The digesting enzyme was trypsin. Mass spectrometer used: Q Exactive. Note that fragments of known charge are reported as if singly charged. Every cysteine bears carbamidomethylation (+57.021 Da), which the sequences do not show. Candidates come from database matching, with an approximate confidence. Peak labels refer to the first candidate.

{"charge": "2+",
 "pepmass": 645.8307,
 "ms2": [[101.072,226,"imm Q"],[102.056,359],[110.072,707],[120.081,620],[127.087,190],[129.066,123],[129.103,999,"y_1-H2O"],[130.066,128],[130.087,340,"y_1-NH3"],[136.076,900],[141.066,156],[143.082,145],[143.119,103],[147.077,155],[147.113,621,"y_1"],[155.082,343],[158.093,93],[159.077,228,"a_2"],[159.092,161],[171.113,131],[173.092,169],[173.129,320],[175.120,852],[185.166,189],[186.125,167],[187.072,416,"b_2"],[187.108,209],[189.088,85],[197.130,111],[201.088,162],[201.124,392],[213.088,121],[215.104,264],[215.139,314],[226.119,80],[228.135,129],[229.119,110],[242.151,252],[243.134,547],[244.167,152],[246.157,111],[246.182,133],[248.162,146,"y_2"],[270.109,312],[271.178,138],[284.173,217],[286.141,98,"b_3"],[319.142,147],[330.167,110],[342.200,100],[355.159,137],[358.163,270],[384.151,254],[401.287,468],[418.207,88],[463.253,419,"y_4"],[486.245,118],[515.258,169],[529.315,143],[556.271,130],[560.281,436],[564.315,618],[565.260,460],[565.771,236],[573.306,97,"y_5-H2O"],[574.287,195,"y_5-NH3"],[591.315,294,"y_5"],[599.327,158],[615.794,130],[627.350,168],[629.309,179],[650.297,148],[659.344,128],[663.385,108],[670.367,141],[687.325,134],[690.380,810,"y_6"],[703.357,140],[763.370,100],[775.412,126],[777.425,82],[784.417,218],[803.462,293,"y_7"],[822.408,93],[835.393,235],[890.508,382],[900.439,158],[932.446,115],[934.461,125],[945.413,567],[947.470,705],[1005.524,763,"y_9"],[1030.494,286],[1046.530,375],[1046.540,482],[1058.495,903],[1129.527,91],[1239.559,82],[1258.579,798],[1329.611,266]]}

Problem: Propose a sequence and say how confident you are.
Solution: ADVDSLVQSQTK (prob. 99%)

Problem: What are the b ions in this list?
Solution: b2 and b3.

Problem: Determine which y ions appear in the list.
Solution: y1, y2, y4, y5, y6, y7 and y9.